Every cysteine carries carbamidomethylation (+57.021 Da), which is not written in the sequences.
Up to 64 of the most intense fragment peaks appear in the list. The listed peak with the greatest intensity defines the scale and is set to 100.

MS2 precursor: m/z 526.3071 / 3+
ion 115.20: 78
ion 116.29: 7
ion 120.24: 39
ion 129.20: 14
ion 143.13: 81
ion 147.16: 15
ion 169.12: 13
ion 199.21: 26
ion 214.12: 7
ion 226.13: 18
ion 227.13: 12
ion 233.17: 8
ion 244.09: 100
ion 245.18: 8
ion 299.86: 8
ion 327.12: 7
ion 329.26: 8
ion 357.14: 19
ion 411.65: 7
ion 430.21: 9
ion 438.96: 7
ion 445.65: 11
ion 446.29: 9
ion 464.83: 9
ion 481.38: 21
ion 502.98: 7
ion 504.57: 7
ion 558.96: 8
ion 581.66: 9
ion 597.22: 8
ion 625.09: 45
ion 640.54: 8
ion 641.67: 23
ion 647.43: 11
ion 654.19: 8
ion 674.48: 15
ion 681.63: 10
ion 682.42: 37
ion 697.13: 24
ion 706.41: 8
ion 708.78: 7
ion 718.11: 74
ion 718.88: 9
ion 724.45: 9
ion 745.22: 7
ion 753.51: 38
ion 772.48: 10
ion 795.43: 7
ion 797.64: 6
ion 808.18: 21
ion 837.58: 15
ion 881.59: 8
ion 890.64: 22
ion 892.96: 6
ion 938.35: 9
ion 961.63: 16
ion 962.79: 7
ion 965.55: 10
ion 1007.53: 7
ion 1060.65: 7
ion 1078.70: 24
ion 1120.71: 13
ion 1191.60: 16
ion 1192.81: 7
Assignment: AAADSTVAHLLGIIPK
Estimated confidence: very high
Other candidates: none
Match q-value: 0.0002
Interpreted peaks: 244.09 = y2, 143.13 = b2, 115.20 = a2, 718.11 = y14^2, 625.09 = y12^2, 753.51 = y7, 682.42 = y13^2, 890.64 = y8, 481.38 = y9^2, 357.14 = y3, 226.13 = y2-H2O, 961.63 = y9, 147.16 = y1, 129.20 = y1-H2O, 445.65 = y8^2, 581.66 = y11^2, 640.54 = y6, 329.26 = b4, 962.79 = y9+i, 1060.65 = y10, 214.12 = b3, 502.98 = y15^3

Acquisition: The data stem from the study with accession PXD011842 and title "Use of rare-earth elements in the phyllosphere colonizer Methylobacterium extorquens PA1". The origin of the sample is Methylorubrum extorquens PA1. The sample: strain: PA1; material: bacterial cells. Digested with trypsin. Acquisition: HCD on Orbitrap Fusion. The fragment scans are low resolution (about ±0.5 m/z).